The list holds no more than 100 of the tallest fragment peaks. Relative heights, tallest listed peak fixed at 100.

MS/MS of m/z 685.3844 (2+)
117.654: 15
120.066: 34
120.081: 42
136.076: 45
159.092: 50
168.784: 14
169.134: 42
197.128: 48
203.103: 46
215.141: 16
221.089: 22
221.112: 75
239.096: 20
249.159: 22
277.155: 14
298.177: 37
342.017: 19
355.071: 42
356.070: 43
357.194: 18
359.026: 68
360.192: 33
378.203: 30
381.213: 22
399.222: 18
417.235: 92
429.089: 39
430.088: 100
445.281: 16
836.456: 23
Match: LYTLVTYVPVTT
How sure: 0.90
Molecular formula: C66H104N12O19; Monoisotopic mass: 1368.7541 Da; Explained intensity: 42%; Bond coverage: 5 of 11; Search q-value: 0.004; From protein: Large ribosomal subunit protein eL31 (RPL31, P62899); Organism: Homo sapiens; Order not shown by the fragments: L1-Y2, L4-V8, P9-V10
Peak assignments: y(1) at 120.066, immonium Y at 136.076, y(2)-18 at 203.103, y(2) at 221.112, a(2) at 249.159, b(2) at 277.155, internal-PVT at 298.177, b(3)-18 at 360.192, b(3) at 378.203, y(4)-18 at 399.222, y(4) at 417.235, b(7)-18 at 836.456

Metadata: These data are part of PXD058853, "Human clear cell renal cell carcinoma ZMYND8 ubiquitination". organism=Homo sapiens. The sample: strain: HEK293T; material: cell lysate immunoprecipitate; genotype: overexpression of tagged ZMYND8, ubiquitin and SPOP. The digest was prepared with trypsin. Instrument of acquisition: LTQ Orbitrap Elite. Processing: isotope clusters collapsed and converted to charge 1; other peaks left as measured.